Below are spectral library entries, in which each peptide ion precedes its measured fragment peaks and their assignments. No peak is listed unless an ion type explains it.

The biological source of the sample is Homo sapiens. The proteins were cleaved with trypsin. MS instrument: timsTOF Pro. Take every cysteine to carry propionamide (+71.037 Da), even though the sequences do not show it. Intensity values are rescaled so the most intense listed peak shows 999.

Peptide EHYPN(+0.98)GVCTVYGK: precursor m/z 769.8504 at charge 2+
-----
1) (249.10 144) b2-18
2) (267.11 184) b2
3) (349.19 166) y3-18
4) (412.16 178) b3-18
5) (430.17 999) b3
6) (466.27 74) y4
7) (555.27 77) y10^2+
8) (555.77 96) y10^2+ 13C
9) (636.80 74) y11^2+
10) (642.25 93) b5
11) (705.33 130) y12^2+
12) (760.85 186) p-18^2+
13) (761.35 619) p-17^2+
14) (897.44 76) y8
15) (1012.48 133) y9
16) (1109.53 967) y10
17) (1172.49 77) b10
18) (1272.59 133) y11
19) (1273.59 141) y11 13C
-----
Confidence: 0.99

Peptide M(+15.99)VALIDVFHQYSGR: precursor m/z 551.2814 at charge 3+
-----
1) (374.18 126) y6^2+
2) (413.24 256) internal-ALID
3) (482.24 527) y4
4) (554.76 504) y9^2+
5) (593.27 180) y5-17
6) (610.29 930) y5
7) (667.86 167) y11^2+
8) (694.41 266) b7-64
9) (703.36 463) y12^2+
10) (747.35 937) y6
11) (894.42 999) y7
12) (993.49 340) y8
13) (1108.52 578) y9
14) (1221.59 203) y10
-----
Confidence: 0.99

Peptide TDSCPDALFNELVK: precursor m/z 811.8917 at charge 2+
-----
1) (304.12 40) b3
2) (359.27 72) y3
3) (450.17 192) a4
4) (460.15 249) b4-18
5) (478.16 147) b4
6) (573.31 132) y10^2+
7) (602.35 135) y5
8) (660.34 158) y11^2+
9) (703.86 60) y12^2+
10) (749.42 298) y6
11) (761.28 63) b7
12) (802.88 120) p-18^2+
13) (803.37 68) p-17^2+
14) (862.50 155) y7
15) (874.35 58) b8
16) (933.55 90) y8
17) (1048.57 101) y9
18) (1145.62 999) y10
-----
Confidence: 0.99

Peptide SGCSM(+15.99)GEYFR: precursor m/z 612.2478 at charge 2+
-----
1) (291.11 42) a3
2) (319.11 76) b3
3) (409.68 55) y6^2+
4) (466.14 39) internal-GCSM(+15.99)
5) (468.23 38) y3-17
6) (485.25 404) y3
7) (535.16 40) b5-18
8) (540.22 267) y8^2+
9) (580.25 105) p-64^2+
10) (614.29 160) y4
11) (653.31 52) y5-18
12) (654.29 38) y5-17
13) (671.32 999) y5
14) (739.24 45) b7
15) (754.35 339) y6-64
16) (818.35 424) y6
17) (841.38 835) y7-64
18) (905.38 854) y7
19) (1079.42 40) y8
20) (1136.44 38) y9
-----
Confidence: 0.99